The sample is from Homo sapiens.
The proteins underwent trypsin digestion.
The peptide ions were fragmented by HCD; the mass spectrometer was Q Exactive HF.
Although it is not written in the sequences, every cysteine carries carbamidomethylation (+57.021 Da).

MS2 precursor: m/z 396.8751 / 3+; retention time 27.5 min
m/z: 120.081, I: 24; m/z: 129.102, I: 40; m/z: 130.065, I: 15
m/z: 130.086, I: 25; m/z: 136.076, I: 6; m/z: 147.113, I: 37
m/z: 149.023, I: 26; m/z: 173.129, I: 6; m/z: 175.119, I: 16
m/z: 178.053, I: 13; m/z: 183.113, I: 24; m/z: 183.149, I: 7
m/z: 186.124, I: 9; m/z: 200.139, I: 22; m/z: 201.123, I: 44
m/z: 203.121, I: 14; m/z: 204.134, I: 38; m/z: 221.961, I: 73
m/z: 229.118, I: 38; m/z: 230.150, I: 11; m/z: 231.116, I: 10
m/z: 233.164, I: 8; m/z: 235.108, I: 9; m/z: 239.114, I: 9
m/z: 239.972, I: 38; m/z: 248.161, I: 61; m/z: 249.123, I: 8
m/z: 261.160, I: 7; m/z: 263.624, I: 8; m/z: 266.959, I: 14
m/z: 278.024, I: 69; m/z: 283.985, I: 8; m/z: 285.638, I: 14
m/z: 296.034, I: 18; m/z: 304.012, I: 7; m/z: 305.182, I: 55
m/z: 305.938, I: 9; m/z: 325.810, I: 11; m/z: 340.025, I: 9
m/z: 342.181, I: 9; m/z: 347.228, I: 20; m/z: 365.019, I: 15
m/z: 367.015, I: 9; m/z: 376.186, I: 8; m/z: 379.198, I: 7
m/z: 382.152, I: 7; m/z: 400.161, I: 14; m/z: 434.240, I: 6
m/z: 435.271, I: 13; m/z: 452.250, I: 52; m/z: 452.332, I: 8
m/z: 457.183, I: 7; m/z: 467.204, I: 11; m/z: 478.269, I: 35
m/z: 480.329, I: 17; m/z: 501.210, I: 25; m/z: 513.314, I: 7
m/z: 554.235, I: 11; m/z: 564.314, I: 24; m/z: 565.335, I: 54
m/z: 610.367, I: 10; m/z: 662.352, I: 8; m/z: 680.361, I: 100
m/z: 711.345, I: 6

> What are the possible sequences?
1. DFHTPIMVTK (99%)

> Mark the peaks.
y1 147.11; y2 248.16; y3 347.23; y4 478.27; b3 400.16; b4 501.21; b6 711.35; y1-H2O 129.10; y1-NH3 130.09; y2-H2O 230.15; b3-H2O 382.15; a2 235.11; imm F 120.08